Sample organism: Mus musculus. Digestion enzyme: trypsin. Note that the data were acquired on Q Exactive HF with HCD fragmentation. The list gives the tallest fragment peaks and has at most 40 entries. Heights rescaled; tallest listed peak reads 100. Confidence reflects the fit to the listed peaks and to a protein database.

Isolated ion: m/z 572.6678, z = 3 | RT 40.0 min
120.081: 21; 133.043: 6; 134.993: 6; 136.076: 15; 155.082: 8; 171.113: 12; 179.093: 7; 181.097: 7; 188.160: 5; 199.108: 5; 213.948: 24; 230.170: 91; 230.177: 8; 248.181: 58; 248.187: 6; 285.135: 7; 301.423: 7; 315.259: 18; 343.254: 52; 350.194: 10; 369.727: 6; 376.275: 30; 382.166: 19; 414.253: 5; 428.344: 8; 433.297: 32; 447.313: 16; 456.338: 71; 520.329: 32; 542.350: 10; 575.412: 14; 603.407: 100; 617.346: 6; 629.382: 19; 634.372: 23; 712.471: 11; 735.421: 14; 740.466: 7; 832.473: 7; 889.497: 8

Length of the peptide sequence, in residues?
It has 12 residues.

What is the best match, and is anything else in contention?
- (+229.16)-IIFHSGPTNSGK(+229.16) (0.99)

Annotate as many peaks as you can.
imm. F = 120.081, int. GP = 155.082, int. PT-CO = 171.113, int. PT-H2O = 181.097, int. PT = 199.108, tag ion = 230.170, int. FH = 285.135, a1 = 315.259, b1 = 343.254, y1 = 376.275, b5++ = 414.253, a2 = 428.344, y2 = 433.297, b2 = 456.338, y3 = 520.329, a3 = 575.412, b3 = 603.407, y4-NH3 = 617.346, y4 = 634.372, a4 = 712.471, y5 = 735.421, b4 = 740.466, y6 = 832.473, y7 = 889.497

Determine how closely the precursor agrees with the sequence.
The calculated m/z equals 572.6663; accordingly, the error equals +2.5 ppm.

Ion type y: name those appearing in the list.
y1, y2, y3, y4, y5, y6 and y7.